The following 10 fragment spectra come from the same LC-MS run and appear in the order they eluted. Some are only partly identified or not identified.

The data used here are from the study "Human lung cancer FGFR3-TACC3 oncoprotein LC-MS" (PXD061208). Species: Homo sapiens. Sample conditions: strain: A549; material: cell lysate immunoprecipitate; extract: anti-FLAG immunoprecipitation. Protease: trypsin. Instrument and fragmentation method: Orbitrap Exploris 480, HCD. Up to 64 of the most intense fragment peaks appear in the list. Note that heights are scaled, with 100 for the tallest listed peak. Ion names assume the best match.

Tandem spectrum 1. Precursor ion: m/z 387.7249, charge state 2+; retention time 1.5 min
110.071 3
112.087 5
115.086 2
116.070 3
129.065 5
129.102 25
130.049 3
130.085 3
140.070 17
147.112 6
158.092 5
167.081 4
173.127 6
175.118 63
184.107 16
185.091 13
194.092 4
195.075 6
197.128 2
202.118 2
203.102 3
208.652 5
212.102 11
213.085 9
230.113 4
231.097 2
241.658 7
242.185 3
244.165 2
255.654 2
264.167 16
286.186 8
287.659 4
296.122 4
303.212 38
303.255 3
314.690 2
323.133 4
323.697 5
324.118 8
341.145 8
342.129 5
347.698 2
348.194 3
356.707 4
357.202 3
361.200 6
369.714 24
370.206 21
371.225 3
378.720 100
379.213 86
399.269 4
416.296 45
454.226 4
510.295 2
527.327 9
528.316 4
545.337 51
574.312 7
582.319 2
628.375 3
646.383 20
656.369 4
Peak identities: no assignments
Sequence: unassigned
Neutral mass: 773.435 Da

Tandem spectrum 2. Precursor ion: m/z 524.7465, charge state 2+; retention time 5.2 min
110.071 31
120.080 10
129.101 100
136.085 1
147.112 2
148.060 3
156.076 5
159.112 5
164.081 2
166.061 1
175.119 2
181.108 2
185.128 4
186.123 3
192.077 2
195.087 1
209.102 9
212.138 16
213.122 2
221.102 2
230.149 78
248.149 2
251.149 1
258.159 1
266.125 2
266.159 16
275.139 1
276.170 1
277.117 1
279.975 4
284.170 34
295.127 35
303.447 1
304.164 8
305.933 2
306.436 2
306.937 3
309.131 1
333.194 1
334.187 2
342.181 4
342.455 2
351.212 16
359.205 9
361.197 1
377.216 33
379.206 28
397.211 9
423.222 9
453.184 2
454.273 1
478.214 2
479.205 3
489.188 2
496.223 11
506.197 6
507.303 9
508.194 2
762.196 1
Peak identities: no assignments
Sequence: no peptide assigned
Neutral mass: 1047.478 Da

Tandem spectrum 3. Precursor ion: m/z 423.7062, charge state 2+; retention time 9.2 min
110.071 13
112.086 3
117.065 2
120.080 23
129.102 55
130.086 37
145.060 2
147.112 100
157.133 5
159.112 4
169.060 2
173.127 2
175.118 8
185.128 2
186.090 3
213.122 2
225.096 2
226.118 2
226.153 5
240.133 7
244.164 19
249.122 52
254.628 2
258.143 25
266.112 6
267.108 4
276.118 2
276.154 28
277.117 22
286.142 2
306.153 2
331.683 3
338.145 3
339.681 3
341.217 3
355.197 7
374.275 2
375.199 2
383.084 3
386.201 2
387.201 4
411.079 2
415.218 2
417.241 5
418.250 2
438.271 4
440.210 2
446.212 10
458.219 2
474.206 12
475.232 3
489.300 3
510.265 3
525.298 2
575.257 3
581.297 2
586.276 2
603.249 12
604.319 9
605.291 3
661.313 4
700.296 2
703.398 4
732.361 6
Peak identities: no assignments
Sequence: no peptide assigned
Neutral mass: 845.398 Da

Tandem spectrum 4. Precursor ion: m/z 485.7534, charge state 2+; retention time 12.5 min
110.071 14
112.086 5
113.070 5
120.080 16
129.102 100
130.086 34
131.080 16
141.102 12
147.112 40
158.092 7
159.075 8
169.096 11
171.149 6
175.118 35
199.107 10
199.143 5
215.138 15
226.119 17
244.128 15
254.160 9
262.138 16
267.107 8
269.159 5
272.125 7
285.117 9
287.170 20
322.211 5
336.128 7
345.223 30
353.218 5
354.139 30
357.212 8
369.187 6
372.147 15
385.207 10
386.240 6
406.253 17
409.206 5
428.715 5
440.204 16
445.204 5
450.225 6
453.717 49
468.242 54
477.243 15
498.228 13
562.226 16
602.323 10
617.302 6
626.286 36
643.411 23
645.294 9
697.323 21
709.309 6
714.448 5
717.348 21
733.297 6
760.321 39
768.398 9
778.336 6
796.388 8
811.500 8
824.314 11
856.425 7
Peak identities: no assignments
Sequence: no confident match
Neutral mass: 969.492 Da

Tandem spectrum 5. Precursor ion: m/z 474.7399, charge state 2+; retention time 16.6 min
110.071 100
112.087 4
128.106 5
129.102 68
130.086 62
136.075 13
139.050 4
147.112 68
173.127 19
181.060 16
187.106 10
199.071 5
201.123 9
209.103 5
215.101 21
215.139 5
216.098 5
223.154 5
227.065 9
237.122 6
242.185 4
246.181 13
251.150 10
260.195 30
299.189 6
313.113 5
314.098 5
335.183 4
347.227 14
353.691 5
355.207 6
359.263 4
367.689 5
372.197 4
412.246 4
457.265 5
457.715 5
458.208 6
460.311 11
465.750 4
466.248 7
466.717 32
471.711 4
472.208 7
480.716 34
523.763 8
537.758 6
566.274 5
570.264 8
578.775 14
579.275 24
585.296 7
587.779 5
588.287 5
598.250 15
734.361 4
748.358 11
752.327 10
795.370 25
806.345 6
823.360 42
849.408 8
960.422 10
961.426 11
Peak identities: no assignments
Sequence: no peptide assigned
Neutral mass: 947.465 Da

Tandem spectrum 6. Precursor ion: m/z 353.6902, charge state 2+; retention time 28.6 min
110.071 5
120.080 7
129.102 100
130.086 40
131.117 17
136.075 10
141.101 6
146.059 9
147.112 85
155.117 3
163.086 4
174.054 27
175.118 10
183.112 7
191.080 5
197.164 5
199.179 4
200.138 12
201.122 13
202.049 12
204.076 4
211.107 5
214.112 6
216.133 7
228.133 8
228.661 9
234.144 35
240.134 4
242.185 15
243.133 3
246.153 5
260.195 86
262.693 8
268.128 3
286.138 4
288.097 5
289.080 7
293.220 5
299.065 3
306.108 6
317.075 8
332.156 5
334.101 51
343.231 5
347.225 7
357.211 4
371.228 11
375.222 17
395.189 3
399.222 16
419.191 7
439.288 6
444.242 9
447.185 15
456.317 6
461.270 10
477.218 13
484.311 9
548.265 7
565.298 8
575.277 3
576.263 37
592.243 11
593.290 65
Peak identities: no assignments
Sequence: none found
Neutral mass: 705.366 Da

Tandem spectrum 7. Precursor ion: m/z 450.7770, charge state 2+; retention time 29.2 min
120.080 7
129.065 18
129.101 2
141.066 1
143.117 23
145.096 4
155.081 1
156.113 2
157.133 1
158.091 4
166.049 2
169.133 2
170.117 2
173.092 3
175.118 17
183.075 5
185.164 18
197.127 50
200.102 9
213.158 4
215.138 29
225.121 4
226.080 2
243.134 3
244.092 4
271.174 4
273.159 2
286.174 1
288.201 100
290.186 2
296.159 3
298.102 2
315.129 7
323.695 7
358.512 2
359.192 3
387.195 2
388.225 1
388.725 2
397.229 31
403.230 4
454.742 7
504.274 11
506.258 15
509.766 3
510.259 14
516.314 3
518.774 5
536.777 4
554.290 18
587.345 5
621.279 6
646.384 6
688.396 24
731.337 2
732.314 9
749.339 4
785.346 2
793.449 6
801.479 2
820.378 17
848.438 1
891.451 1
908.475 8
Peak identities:
175.118,y1
403.230,y3
516.314,y4
587.345,y5
688.396,y6
801.479,y7
213.158,b2
158.091,y1-NH3
185.164,a2
Sequence: VITALVER
ID confidence: fairly high
Error: -5.1 ppm
Explained intensity: 14%
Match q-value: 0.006
Organism: Homo sapiens
Neutral mass: 899.539 Da

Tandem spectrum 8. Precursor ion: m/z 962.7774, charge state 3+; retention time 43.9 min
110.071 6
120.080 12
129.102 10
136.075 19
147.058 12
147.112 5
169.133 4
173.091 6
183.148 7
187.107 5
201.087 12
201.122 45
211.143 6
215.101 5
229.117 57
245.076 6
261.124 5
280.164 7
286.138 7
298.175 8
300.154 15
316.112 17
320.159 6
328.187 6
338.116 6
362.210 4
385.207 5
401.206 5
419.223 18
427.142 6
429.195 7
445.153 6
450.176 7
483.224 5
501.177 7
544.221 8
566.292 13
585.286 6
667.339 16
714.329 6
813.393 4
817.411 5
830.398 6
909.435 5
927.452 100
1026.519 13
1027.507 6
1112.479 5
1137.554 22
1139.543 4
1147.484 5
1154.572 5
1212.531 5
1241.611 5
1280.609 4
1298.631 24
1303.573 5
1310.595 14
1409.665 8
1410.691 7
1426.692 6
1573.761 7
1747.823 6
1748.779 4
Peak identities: no assignments
Sequence: no reliable match
Neutral mass: 2885.310 Da

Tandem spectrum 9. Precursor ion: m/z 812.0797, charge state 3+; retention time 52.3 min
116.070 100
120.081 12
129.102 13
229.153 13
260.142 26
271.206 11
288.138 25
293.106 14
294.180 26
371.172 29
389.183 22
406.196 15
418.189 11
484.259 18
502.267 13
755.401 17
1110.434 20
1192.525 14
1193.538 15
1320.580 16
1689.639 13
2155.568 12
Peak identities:
116.070,y1
229.153,y2
288.138,b2
389.183,b3
502.267,b4
1320.580,y11-H2O
371.172,b3-H2O
484.259,b4-H2O
755.401,b7-H2O
260.142,a2
Sequence: C[+71.0371]LTIITGLPIPDHLDC[+71.0371]TEQLP
ID confidence: fairly high
Organism: Homo sapiens
Neutral mass: 2433.217 Da

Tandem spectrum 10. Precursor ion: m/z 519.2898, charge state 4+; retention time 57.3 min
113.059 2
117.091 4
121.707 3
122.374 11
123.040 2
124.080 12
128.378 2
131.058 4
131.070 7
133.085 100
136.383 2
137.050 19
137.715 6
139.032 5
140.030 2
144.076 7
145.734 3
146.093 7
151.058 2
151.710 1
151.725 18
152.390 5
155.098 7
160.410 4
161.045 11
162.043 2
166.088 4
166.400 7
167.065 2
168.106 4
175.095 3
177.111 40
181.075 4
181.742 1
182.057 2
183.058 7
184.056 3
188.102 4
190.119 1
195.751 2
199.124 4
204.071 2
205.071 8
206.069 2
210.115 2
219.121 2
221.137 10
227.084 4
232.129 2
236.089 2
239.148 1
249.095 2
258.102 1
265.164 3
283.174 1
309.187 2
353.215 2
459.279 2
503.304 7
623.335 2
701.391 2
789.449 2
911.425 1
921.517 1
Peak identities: no assignments
Sequence: no reliable match
Neutral mass: 2073.130 Da